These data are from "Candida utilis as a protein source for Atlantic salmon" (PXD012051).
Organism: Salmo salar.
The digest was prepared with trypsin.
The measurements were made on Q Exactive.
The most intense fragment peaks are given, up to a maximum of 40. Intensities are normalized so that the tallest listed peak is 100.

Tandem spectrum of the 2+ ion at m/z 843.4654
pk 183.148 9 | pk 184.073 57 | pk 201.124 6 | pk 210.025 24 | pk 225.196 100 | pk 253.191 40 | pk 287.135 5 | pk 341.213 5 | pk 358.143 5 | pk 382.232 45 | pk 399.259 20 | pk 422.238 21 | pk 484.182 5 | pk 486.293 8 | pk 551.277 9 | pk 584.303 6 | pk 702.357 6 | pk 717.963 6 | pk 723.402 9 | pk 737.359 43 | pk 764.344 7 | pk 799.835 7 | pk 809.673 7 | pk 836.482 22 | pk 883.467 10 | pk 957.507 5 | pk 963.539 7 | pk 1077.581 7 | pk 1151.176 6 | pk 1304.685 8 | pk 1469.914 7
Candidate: [+26.0157]-IIEVQNLIWEFQK
Certainty: 85%
Mods: an acetaldehyde adduct on the N-terminus
Calculated monoisotopic mass: 1684.9188 Da
Backbone bonds with an ion: 8 of 12
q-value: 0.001
Protein match: Leucine-rich repeat-containing protein DDB_G0290503 isoform X1 (LOC106569441, A0ABM3CUI0)
Identified fragments:
a2 225.196
b3 382.232
y5 737.359
b2 253.191
b7 836.482
y3 422.238
b6 723.402
y4 551.277
y10 1304.685
y8 1077.581
y7 963.539